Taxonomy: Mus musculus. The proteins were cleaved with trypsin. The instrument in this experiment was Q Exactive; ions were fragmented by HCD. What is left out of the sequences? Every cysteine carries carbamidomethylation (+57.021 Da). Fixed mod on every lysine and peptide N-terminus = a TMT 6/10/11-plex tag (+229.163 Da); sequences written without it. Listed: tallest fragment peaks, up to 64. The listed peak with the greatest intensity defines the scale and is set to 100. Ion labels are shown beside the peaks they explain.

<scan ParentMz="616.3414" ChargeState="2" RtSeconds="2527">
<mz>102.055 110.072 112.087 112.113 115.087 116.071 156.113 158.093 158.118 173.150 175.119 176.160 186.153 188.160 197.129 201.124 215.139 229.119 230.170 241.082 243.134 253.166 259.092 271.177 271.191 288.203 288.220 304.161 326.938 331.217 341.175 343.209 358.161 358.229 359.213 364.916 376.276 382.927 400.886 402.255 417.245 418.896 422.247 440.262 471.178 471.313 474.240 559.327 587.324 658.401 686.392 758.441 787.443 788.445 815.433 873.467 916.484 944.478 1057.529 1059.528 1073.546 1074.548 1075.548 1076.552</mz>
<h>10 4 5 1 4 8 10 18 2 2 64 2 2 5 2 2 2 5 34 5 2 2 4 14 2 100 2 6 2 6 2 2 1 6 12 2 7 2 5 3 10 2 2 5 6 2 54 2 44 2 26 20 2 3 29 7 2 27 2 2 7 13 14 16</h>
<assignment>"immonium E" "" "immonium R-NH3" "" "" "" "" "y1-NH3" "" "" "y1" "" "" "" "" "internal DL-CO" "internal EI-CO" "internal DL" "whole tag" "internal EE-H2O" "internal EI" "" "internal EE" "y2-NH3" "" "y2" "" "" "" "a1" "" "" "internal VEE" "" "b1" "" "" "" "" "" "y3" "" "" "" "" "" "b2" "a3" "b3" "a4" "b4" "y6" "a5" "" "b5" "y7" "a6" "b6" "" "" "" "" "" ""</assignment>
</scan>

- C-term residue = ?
  It is arginine (R).

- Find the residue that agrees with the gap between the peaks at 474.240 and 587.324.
  The spacing comes out at 113.084. That corresponds to leucine or isoleucine (L/I), residue mass 113.084.

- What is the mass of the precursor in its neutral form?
  1230.668 Da, calculated as (m/z − 1.00728) × 2.

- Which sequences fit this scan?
  EDLVEEIR
Match probability: 0.99
Runners-up: -

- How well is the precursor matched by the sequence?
  We calculate m/z 616.3402, so the error is +1.9 ppm.

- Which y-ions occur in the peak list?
  y1, y2, y3, y6 and y7.

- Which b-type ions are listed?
  b1, b2, b3, b4, b5 and b6.

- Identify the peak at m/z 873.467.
  Peak m/z 873.467 -> y7: the last 7 residues (DLVEEIR), charge 1+.